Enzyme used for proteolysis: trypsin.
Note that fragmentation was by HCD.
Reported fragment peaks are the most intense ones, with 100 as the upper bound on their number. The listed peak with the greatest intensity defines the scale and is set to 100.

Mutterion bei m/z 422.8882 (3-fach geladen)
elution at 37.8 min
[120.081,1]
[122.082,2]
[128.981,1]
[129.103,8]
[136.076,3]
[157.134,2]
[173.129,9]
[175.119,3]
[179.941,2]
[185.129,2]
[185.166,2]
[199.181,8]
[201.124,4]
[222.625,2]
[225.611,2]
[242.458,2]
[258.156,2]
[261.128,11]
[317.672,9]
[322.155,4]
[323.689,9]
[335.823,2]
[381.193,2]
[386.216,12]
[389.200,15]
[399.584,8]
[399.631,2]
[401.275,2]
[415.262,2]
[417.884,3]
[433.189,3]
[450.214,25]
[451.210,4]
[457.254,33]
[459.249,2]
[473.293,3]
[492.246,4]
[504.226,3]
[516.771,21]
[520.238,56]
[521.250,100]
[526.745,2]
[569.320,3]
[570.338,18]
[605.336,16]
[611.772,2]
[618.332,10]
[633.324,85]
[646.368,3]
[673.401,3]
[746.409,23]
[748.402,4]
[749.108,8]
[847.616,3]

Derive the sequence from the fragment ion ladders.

For precursor m/z 422.8882 and charge 3+: neutral mass 1265.643 Da.

y series | from C-terminus | start H2O + H+ (19.018):
y1 175.119: +156.101 = R
y2 322.155: +147.036 = M(+15.99)
y3 450.214: +128.059 = Q
y4 521.250: +71.036 = A
Interval from the last y ion to the full peptide (MH+): 745.40 = an unresolved gap

b ladder (N-terminus first), start = proton (1.007):
b2 258.156: +257.149 = a mass that would fit E + K, or R + T
b3 389.200: +131.044 = M
b4 520.238: +131.038 = M
b5 633.324: +113.086 = L/I
b6 746.409: +113.085 = L/I

What the steps support is [257.149]MMLLAQM[Oxidation]R; they leave the rest open. Mass does not tell L from I, so L stands for either.

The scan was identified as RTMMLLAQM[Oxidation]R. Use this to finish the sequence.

RT weighs 257.149, for the gap of 257.149.
The whole peptide comes to 1265.641 Da, against 1265.643 measured.

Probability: 0.99
Peak annotations:
mz,ion
521.250,y4
633.324,b5
520.238,b4
457.254,y4-CH4SO
450.214,y3
746.409,b6
570.338,y5-CH4SO
389.200,b3
386.216,y3-CH4SO
261.128,y4++
317.672,y5++
492.246,a4
322.155,y2
175.119,y1
433.189,y3-NH3
504.226,y4-NH3
225.611,y3++
258.156,b2
185.129,internal LA
157.134,internal LA-CO